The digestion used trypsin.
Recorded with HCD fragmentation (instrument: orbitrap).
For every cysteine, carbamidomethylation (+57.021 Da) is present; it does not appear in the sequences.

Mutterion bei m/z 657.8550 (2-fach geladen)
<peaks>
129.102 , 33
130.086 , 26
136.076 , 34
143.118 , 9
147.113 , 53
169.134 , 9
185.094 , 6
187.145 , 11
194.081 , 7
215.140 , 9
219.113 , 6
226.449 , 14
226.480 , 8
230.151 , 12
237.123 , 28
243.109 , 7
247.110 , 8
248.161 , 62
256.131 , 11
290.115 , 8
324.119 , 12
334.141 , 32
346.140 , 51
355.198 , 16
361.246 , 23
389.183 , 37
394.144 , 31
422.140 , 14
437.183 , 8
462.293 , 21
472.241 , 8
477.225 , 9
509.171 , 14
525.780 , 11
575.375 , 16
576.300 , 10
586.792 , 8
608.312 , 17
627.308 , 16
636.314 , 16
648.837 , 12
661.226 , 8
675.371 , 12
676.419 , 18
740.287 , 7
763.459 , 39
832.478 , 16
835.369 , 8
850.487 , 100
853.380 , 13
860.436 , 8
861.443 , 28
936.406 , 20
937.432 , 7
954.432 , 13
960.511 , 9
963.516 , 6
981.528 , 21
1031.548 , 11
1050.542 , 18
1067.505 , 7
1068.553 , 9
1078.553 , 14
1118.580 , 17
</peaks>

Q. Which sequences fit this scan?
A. VPSAVWVVDTNK (very high)

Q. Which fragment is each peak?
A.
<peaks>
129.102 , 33 y1-H2O
130.086 , 26 y1-NH3
136.076 , 34 n/a
143.118 , 9 n/a
147.113 , 53 y1
169.134 , 9 a2
185.094 , 6 n/a
187.145 , 11 n/a
194.081 , 7 n/a
215.140 , 9 n/a
219.113 , 6 n/a
226.449 , 14 n/a
226.480 , 8 n/a
230.151 , 12 n/a
237.123 , 28 n/a
243.109 , 7 n/a
247.110 , 8 n/a
248.161 , 62 n/a
256.131 , 11 n/a
290.115 , 8 n/a
324.119 , 12 n/a
334.141 , 32 n/a
346.140 , 51 n/a
355.198 , 16 b4
361.246 , 23 n/a
389.183 , 37 n/a
394.144 , 31 n/a
422.140 , 14 n/a
437.183 , 8 n/a
462.293 , 21 n/a
472.241 , 8 y8-NH3²⁺
477.225 , 9 y4
509.171 , 14 n/a
525.780 , 11 n/a
575.375 , 16 n/a
576.300 , 10 y5
586.792 , 8 n/a
608.312 , 17 y11²⁺
627.308 , 16 n/a
636.314 , 16 n/a
648.837 , 12 n/a
661.226 , 8 n/a
675.371 , 12 y6
676.419 , 18 n/a
740.287 , 7 n/a
763.459 , 39 n/a
832.478 , 16 n/a
835.369 , 8 n/a
850.487 , 100 n/a
853.380 , 13 n/a
860.436 , 8 n/a
861.443 , 28 y7
936.406 , 20 n/a
937.432 , 7 n/a
954.432 , 13 n/a
960.511 , 9 y8
963.516 , 6 n/a
981.528 , 21 n/a
1031.548 , 11 y9
1050.542 , 18 n/a
1067.505 , 7 n/a
1068.553 , 9 n/a
1078.553 , 14 n/a
1118.580 , 17 y10
</peaks>

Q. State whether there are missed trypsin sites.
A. None were missed.

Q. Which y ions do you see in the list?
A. y1, y4, y5, y6, y7, y8, y9, y10 and y11.